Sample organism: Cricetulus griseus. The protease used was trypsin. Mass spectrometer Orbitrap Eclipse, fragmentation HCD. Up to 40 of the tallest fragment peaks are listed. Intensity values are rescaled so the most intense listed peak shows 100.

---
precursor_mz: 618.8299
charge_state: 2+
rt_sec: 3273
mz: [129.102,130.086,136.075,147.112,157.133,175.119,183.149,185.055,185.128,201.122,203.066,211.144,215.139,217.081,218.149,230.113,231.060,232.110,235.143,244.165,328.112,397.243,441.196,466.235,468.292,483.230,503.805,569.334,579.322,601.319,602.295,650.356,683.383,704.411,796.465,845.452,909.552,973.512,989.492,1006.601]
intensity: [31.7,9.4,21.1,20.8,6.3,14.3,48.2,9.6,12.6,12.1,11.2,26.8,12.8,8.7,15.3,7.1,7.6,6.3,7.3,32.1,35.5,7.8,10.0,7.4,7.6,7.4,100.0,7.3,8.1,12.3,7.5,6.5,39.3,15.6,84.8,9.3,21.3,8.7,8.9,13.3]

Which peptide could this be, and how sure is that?
DDPIINTHLAK
Posterior probability: 99%

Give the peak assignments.
147.112 y1 | 218.149 y2 | 468.292 y4 | 569.334 y5 | 683.383 y6 | 796.465 y7 | 909.552 y8 | 1006.601 y9 | 503.805 y9++ | 231.060 b2 | 328.112 b3 | 441.196 b4 | 129.102 y1-H2O | 130.086 y1-NH3 | 201.122 y2-NH3 | 203.066 a2 | 157.133 internal LA-CO | 183.149 internal PI-CO | 185.128 internal LA | 211.144 internal PI

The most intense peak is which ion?
The peak at m/z 503.805 is y9++: the last 9 residues (PIINTHLAK), charge 2+.